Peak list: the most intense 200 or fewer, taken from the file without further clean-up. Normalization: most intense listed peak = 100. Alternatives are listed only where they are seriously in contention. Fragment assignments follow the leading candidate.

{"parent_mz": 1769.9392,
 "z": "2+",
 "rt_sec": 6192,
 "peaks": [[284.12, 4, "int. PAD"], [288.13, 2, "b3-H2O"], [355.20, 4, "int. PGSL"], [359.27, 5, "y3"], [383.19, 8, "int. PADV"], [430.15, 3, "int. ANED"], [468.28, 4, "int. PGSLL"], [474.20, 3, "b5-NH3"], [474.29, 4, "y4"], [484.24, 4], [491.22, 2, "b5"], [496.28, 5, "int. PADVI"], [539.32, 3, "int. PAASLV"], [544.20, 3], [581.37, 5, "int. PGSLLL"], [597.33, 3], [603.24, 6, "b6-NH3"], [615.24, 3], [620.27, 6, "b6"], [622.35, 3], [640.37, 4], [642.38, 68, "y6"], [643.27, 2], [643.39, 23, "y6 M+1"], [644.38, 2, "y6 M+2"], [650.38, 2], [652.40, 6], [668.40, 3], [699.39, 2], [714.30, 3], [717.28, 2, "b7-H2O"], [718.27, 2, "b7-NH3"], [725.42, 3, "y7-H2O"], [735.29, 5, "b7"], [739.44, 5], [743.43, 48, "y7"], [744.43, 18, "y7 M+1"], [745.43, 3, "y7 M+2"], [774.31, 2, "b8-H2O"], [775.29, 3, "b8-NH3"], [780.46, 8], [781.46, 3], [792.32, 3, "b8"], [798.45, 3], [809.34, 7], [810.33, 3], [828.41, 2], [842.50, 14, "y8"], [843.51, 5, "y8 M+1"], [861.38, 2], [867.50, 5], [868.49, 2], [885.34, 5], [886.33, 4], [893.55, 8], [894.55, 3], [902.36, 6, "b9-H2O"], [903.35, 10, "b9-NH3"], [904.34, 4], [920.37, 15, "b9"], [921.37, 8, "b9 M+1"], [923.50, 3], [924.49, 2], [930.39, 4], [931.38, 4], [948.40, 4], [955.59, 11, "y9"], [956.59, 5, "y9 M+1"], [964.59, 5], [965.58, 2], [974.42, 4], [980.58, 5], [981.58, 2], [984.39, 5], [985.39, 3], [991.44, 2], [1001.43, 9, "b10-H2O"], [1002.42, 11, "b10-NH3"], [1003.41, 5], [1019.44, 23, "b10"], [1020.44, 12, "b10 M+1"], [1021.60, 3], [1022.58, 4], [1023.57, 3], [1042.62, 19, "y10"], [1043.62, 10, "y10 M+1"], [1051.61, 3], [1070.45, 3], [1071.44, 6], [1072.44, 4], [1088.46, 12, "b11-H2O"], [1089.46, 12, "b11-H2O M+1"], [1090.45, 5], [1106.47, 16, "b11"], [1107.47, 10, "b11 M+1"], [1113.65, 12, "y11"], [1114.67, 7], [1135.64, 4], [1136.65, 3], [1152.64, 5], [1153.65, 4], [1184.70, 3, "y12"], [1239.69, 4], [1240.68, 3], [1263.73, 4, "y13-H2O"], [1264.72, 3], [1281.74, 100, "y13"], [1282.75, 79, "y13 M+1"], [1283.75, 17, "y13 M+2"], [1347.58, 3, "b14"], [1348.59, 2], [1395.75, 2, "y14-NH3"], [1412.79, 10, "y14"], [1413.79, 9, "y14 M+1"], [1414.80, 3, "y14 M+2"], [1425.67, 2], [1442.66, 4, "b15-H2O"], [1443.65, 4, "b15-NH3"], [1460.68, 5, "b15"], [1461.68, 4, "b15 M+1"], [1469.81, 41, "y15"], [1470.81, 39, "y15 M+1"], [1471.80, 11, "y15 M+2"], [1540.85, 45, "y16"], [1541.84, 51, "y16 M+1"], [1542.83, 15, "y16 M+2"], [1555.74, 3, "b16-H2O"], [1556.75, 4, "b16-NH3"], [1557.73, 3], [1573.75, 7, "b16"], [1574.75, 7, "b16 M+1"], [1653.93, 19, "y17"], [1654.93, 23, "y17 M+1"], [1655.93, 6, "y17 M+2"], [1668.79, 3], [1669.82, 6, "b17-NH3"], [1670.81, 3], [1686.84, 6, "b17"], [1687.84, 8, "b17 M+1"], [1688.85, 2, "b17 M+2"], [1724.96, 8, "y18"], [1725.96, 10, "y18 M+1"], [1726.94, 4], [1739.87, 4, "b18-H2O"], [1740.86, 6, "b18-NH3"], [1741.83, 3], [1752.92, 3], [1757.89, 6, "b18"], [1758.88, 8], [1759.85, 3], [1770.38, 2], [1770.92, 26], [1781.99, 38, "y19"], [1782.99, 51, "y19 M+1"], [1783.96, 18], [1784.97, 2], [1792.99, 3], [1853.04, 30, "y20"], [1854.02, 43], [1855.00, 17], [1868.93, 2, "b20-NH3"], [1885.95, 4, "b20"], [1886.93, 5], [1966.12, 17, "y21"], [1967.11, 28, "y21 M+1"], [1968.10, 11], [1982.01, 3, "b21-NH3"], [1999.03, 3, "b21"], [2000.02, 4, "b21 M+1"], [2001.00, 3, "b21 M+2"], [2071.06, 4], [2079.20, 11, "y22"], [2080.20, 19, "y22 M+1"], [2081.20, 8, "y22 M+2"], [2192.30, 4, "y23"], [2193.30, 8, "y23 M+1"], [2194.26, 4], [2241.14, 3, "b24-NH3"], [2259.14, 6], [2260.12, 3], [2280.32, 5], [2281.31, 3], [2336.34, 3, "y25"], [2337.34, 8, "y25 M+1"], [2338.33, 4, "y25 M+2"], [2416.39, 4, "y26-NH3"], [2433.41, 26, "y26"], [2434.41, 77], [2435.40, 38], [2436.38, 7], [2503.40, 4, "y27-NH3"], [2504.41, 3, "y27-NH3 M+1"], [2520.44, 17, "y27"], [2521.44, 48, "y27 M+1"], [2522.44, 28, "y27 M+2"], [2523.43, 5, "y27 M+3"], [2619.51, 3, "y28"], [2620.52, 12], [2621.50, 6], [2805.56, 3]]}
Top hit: ASFANEDGQVSPGSLLLAGAIAGMPAASLVTPADVIK
Probability correct: 0.99
Mods: none
Monoisotopic mass: 3537.8389 Da
Share of listed intensity explained: 72%
Backbone bonds with an ion: 28 of 36
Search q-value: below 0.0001
Taxon: Homo sapiens
Observed mass: 3537.864 Da

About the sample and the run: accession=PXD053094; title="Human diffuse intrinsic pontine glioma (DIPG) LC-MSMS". Species sampled: Homo sapiens. Proteins were cut into peptides with trypsin. Setup: Q Exactive HF, HCD.